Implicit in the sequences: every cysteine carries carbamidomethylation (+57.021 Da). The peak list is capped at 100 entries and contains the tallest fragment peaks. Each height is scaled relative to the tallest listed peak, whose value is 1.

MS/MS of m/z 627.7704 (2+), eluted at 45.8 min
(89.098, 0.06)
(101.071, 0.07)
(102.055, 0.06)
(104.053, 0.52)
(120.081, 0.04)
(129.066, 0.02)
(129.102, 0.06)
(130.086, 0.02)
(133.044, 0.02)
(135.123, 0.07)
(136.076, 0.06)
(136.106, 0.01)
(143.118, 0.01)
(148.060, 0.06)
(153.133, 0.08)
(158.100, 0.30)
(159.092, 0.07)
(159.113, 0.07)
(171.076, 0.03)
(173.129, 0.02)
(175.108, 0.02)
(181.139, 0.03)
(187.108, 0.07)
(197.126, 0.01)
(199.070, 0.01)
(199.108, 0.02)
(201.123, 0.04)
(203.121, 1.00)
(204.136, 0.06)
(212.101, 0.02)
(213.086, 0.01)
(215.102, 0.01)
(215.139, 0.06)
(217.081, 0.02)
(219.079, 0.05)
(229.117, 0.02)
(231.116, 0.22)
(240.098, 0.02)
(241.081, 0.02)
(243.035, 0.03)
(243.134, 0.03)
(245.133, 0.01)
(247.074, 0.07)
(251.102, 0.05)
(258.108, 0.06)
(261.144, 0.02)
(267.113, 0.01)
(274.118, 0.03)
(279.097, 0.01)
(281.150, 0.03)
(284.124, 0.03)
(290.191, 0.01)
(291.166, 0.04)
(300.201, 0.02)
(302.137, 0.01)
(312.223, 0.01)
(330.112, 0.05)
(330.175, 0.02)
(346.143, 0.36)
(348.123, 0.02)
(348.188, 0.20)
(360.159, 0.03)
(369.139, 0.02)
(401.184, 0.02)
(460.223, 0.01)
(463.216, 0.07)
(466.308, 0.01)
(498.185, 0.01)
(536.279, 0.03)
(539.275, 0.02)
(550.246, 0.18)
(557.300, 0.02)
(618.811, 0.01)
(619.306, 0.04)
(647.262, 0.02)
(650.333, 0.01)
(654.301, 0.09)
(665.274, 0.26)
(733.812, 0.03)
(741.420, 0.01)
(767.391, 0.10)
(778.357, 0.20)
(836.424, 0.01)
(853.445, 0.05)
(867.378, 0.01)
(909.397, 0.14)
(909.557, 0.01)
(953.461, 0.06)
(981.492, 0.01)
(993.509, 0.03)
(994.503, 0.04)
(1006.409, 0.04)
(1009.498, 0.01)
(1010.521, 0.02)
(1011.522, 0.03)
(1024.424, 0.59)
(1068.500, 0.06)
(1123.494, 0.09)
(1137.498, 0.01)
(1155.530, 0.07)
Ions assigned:
204.14 y2 +GK
291.17 y3 +S
348.19 y4 +G
463.22 y5 +D
550.25 y6 +S
665.27 y7 +D
778.36 y8 +L
909.40 y9 +M
1024.42 y10 +D
1123.49 y11 +V
231.12 b2 +MV
346.14 b3 +D
129.10 y1-18
130.09 y1-17
187.11 y2-17
330.18 y4-18
267.11 y6-17(2+)
647.26 y7-18
1006.41 y10-18
203.12 a2
201.12 int LD-28
215.10 int VD
219.08 int DM-28
229.12 int LD
245.13 int ML
247.07 int DM
360.16 int DML
104.05 immonium M
Interpretation: MVDMLDSDGSGK
Confidence: 0.99
Calculated mass: 1253.5268 Da; Precursor error: -0.4 ppm; Explained intensity: 63%; Backbone bonds with an ion: 10 of 11; Protein: Calpain-2 catalytic subunit (CAPN2, P17655); Position in protein: 580-591; Organism: Homo sapiens

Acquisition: Taxon: Homo sapiens. Sample details: strain: HCA2-hTert; material: primary fibroblasts; genotype: ATG7 knockout; treatment: heavy SILAC labeling (13C6 Arg, 13C6 Lys); time: 6 days of labeling; medium: SILAC MEM with 15% dialyzed FBS; setting: confluent quiescent culture. Fragmentation was carried out by HCD.